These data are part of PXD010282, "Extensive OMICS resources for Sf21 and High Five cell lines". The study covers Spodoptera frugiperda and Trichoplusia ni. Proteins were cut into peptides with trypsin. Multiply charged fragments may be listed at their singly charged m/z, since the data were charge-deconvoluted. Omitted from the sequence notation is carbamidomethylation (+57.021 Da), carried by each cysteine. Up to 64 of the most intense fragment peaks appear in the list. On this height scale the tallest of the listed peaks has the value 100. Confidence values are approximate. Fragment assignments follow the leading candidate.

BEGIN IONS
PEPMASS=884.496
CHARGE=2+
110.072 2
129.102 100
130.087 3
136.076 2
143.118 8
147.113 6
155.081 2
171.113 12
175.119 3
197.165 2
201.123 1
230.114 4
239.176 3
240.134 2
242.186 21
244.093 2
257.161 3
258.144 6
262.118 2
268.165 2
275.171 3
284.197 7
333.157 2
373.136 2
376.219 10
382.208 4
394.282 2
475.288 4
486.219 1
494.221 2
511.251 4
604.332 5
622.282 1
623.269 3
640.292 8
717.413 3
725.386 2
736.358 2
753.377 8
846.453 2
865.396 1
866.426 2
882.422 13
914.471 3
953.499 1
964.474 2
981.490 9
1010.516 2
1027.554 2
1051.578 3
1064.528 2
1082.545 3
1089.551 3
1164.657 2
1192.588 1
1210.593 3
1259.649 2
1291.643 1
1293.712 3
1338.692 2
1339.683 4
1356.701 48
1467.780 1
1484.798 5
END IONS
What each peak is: y1-H2O at 129.102, y1-NH3 at 130.087, a2 at 143.118, y1 at 147.113, b2 at 171.113, y2-H2O at 257.161, y2-NH3 at 258.144, int. PGL at 268.165, y2 at 275.171, b3 at 284.197, int. NEE at 373.136, y3 at 376.219, int. PGLN at 382.208, b4-H2O at 394.282, y4 at 475.288, int. LNEE at 486.219, int. PGLNE at 511.251, y5 at 604.332, int. PGLNEE at 640.292, y6 at 717.413, y7 at 846.453, b10 at 1051.578, y9 at 1089.551, b11 at 1164.657, y11 at 1259.649, b12 at 1293.712, y12-H2O at 1338.692, y12-NH3 at 1339.683, y12 at 1356.701, y13-NH3 at 1467.780, y13 at 1484.798
ID: GLLKPGLNEEIEVTQK (prob. 0.99)
Modified residues: none | Calculated mass: 1766.9778 Da | Share of listed intensity explained: 71% | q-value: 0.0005 | Species: Spodoptera frugiperda | Precursor neutral mass: 1766.977 Da | Order not shown by the fragments: G1-L2, G6-L7, N8-E9